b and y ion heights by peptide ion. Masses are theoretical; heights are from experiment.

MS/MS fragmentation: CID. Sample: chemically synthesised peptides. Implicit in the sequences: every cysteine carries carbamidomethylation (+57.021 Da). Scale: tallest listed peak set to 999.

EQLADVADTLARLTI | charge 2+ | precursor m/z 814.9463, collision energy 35
<pre>
productMz=233.1496; i=10; ann=y2
productMz=346.2336; i=40; ann=y3
productMz=371.1925; i=60; ann=b3
productMz=442.2296; i=50; ann=b4
productMz=502.3347; i=250; ann=y4
productMz=536.8217; i=10; ann=y10 2+
productMz=557.2566; i=90; ann=b5
productMz=573.3719; i=270; ann=y5
productMz=594.3351; i=20; ann=y11 2+
productMz=629.8537; i=20; ann=y12 2+
productMz=642.3331; i=649; ann=b12 2+
productMz=656.3250; i=260; ann=b6
productMz=686.4559; i=130; ann=y6
productMz=698.8752; i=480; ann=b13 2+
productMz=727.3621; i=230; ann=b7
productMz=749.3990; i=999; ann=b14 2+
productMz=750.4250; i=809; ann=y14 2+
productMz=787.5036; i=310; ann=y7
productMz=842.3890; i=140; ann=b8
productMz=902.5306; i=230; ann=y8
productMz=943.4367; i=70; ann=b9
productMz=973.5677; i=390; ann=y9
productMz=1056.5208; i=120; ann=b10
productMz=1072.6361; i=110; ann=y10
productMz=1127.5579; i=150; ann=b11
productMz=1187.6631; i=110; ann=y11
productMz=1258.7002; i=70; ann=y12
productMz=1283.6591; i=320; ann=b12
productMz=1396.7430; i=220; ann=b13
</pre>

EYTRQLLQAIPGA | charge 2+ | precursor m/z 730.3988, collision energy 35
<pre>
productMz=244.1292; i=300; ann=y3
productMz=357.2133; i=20; ann=y4
productMz=516.7773; i=20; ann=b8 2+
productMz=552.2958; i=430; ann=b9 2+
productMz=556.3090; i=20; ann=y6
productMz=608.8379; i=350; ann=b10 2+
productMz=657.3643; i=50; ann=b11 2+
productMz=665.8775; i=10; ann=y12 2+
productMz=669.3930; i=10; ann=y7
productMz=678.3206; i=10; ann=b5
productMz=685.8750; i=110; ann=b12 2+
productMz=791.4046; i=10; ann=b6
productMz=904.4887; i=40; ann=b7
productMz=1032.5472; i=30; ann=b8
productMz=1103.5844; i=80; ann=b9
productMz=1216.6685; i=999; ann=b10
</pre>

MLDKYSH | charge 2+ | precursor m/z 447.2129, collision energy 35
<pre>
productMz=156.0768; i=140; ann=y1
productMz=243.1088; i=40; ann=y2
productMz=244.6305; i=40; ann=b4 2+
productMz=245.1318; i=180; ann=b2
productMz=267.6372; i=10; ann=y4 2+
productMz=325.1506; i=90; ann=y5 2+
productMz=326.1622; i=10; ann=b5 2+
productMz=360.1588; i=110; ann=b3
productMz=381.6927; i=240; ann=y6 2+
productMz=406.1721; i=120; ann=y3
productMz=488.2537; i=30; ann=b4
productMz=534.2671; i=160; ann=y4
productMz=649.2940; i=999; ann=y5
productMz=651.3171; i=40; ann=b5
productMz=738.3491; i=150; ann=b6
productMz=762.3781; i=250; ann=y6
</pre>

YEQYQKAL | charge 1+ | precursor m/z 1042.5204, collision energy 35
<pre>
productMz=331.2340; i=30; ann=y3
productMz=421.1718; i=150; ann=b3
productMz=459.2926; i=40; ann=y4
productMz=584.2351; i=170; ann=b4
productMz=622.3559; i=60; ann=y5
productMz=712.2937; i=350; ann=b5
productMz=750.4145; i=90; ann=y6
productMz=840.3887; i=170; ann=b6
productMz=911.4258; i=999; ann=b7
</pre>

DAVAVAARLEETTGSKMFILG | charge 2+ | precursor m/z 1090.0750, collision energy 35
<pre>
productMz=357.1768; i=81; ann=b4
productMz=456.2453; i=48; ann=b5
productMz=498.7773; i=32; ann=b10 2+
productMz=527.2824; i=48; ann=b6
productMz=527.7837; i=16; ann=y10 2+
productMz=580.3163; i=16; ann=y5
productMz=598.3195; i=48; ann=b7
productMz=664.3463; i=210; ann=b13 2+
productMz=708.4113; i=64; ann=y6
productMz=736.3730; i=32; ann=b15 2+
productMz=754.4206; i=274; ann=b8
productMz=791.4189; i=48; ann=y14 2+
productMz=795.4433; i=48; ann=y7
productMz=800.4205; i=48; ann=b16 2+
productMz=826.9374; i=32; ann=y15 2+
productMz=852.4648; i=113; ann=y8
productMz=862.4560; i=48; ann=y16 2+
productMz=865.9407; i=709; ann=b17 2+
productMz=867.5047; i=403; ann=b9
productMz=911.9902; i=32; ann=y17 2+
productMz=939.4749; i=370; ann=b18 2+
productMz=947.5088; i=97; ann=y18 2+
productMz=953.5125; i=97; ann=y9
productMz=996.0170; i=258; ann=b19 2+
productMz=996.5472; i=999; ann=b10
productMz=1032.5615; i=370; ann=y20 2+
productMz=1052.5590; i=370; ann=b20 2+
productMz=1054.5602; i=210; ann=y10
productMz=1125.5898; i=822; ann=b11
productMz=1183.6028; i=145; ann=y11
productMz=1226.6376; i=500; ann=b12
productMz=1312.6454; i=48; ann=y12
productMz=1327.6852; i=596; ann=b13
productMz=1384.7067; i=370; ann=b14
productMz=1425.7294; i=48; ann=y13
productMz=1471.7388; i=532; ann=b15
productMz=1581.8304; i=32; ann=y14
productMz=1599.8336; i=145; ann=b16
productMz=1652.8677; i=32; ann=y15
productMz=1723.9048; i=32; ann=y16
productMz=1730.8741; i=32; ann=b17
</pre>

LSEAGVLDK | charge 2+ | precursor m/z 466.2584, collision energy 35
<pre>
productMz=147.1128; i=20; ann=y1
productMz=201.1234; i=290; ann=b2
productMz=262.1397; i=70; ann=y2
productMz=330.1660; i=50; ann=b3
productMz=366.2003; i=30; ann=y7 2+
productMz=375.2238; i=150; ann=y3
productMz=401.2031; i=150; ann=b4
productMz=409.7163; i=30; ann=y8 2+
productMz=458.2245; i=420; ann=b5
productMz=474.2922; i=40; ann=y4
productMz=531.3137; i=400; ann=y5
productMz=557.2930; i=50; ann=b6
productMz=602.3508; i=400; ann=y6
productMz=670.3770; i=30; ann=b7
productMz=731.3934; i=999; ann=y7
productMz=785.4039; i=50; ann=b8
productMz=818.4254; i=380; ann=y8
</pre>

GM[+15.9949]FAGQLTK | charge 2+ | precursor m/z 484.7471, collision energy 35
<pre>
productMz=147.1128; i=40; ann=y1
productMz=205.0641; i=340; ann=b2
productMz=248.1605; i=140; ann=y2
productMz=352.1326; i=240; ann=b3
productMz=361.2445; i=110; ann=y3
productMz=382.7187; i=30; ann=y7 2+
productMz=423.1697; i=240; ann=b4
productMz=456.2364; i=130; ann=y8 2+
productMz=546.3246; i=529; ann=y5
productMz=608.2497; i=50; ann=b6
productMz=617.3617; i=500; ann=y6
productMz=721.3338; i=110; ann=b7
productMz=764.4301; i=999; ann=y7
productMz=822.3815; i=110; ann=b8
</pre>

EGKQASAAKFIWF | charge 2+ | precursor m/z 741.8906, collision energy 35
<pre>
productMz=315.1663; i=40; ann=b3
productMz=352.1656; i=440; ann=y2
productMz=372.1878; i=20; ann=b8 2+
productMz=436.2352; i=20; ann=b9 2+
productMz=443.2249; i=60; ann=b4
productMz=465.2496; i=40; ann=y3
productMz=485.2633; i=30; ann=y8 2+
productMz=509.7694; i=30; ann=b10 2+
productMz=514.2620; i=110; ann=b5
productMz=520.7818; i=80; ann=y9 2+
productMz=566.3115; i=170; ann=b11 2+
productMz=584.8111; i=130; ann=y10 2+
productMz=601.2940; i=70; ann=b6
productMz=612.3181; i=80; ann=y4
productMz=648.8586; i=110; ann=y11 2+
productMz=659.3511; i=709; ann=b12 2+
productMz=672.3311; i=80; ann=b7
productMz=677.3693; i=749; ann=y12 2+
productMz=811.4501; i=180; ann=y6
productMz=871.4632; i=140; ann=b9
productMz=882.4872; i=110; ann=y7
productMz=969.5193; i=300; ann=y8
productMz=1018.5316; i=100; ann=b10
productMz=1040.5564; i=220; ann=y9
productMz=1131.6157; i=999; ann=b11
productMz=1168.6150; i=100; ann=y10
productMz=1317.6949; i=20; ann=b12
</pre>